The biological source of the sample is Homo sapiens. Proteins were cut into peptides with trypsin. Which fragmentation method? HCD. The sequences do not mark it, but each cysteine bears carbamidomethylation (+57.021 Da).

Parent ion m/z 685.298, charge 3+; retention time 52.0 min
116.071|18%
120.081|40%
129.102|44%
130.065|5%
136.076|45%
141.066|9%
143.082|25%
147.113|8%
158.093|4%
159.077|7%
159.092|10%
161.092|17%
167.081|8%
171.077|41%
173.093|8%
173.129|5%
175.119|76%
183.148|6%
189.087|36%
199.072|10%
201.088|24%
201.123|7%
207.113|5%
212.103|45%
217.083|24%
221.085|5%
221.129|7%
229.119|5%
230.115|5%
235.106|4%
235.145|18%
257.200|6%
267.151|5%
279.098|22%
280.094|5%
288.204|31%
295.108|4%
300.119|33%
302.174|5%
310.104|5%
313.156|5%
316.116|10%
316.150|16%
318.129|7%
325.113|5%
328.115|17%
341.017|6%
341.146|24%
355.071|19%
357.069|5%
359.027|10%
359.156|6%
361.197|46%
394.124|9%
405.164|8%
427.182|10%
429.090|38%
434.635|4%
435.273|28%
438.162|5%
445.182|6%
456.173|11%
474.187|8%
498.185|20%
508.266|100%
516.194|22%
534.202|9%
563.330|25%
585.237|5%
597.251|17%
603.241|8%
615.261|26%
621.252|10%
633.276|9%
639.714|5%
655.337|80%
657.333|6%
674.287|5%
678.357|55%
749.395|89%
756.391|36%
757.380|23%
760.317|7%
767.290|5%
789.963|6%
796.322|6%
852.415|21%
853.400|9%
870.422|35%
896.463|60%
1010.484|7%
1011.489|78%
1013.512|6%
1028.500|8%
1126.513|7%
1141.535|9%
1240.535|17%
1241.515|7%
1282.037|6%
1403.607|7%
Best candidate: STESEVYDDGTNTFFWR
Chance of being right: 99%
PTMs: none | Theoretical neutral mass: 2052.8701 Da | Backbone bonds with an ion: 13 of 16 | Organism: Homo sapiens | Neutral mass: 2052.872 Da | Residues whose order the peaks leave open: S1-T2, G10-T11
Fragment annotation: 120.081 -> imm F; 136.076 -> imm Y; 141.066 -> GT-H2O internal; 158.093 -> y_1-NH3; 159.077 -> GT internal; 159.092 -> imm W; 161.092 -> a_2; 171.077 -> b_2-H2O; 175.119 -> y_1; 189.087 -> b_2; 199.072 -> ES-H2O internal; 201.123 -> EV-CO internal; 217.083 -> ES internal; 229.119 -> EV internal; 279.098 -> YD internal; 300.119 -> b_3-H2O; 316.150 -> SEV internal; 318.129 -> b_3; 361.197 -> y_2; 394.124 -> YDD internal; 405.164 -> b_4; 508.266 -> y_3; 516.194 -> b_5-H2O; 534.202 -> b_5; 615.261 -> b_6-H2O; 633.276 -> b_6; 655.337 -> y_4; 756.391 -> y_5; 796.322 -> b_7; 852.415 -> y_6-H2O; 853.400 -> y_6-NH3; 870.422 -> y_6; 1010.484 -> y_8-H2O; 1028.500 -> y_8; 1126.513 -> y_9-NH3; 1240.535 -> y_10-H2O; 1241.515 -> y_10-NH3; 1403.607 -> y_11-H2O